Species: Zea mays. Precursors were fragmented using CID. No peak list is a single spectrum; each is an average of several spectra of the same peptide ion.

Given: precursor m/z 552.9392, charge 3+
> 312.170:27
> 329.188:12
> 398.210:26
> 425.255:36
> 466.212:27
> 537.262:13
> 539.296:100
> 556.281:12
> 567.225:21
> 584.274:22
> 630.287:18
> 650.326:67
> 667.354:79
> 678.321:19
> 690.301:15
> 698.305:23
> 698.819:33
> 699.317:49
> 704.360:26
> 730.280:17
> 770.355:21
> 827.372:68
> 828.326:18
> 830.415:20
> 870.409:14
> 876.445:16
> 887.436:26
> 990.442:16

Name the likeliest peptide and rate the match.
FLHGEWGYQNIHR (prob. 99%)

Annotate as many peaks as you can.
{"539.296": "y4", "667.354": "y5", "827.372": "b7", "650.326": "y5-NH3", "699.317": "y11^2 13C", "425.255": "y3", "698.819": "y11^2", "312.170": "y2", "466.212": "y11^3", "887.436": "y7", "398.210": "b3", "584.274": "b5", "770.355": "b6", "830.415": "y6", "630.287": "y10^2", "990.442": "b8", "690.301": "y11-NH3^2", "870.409": "y7-NH3", "537.262": "y8^2", "556.281": "a5"}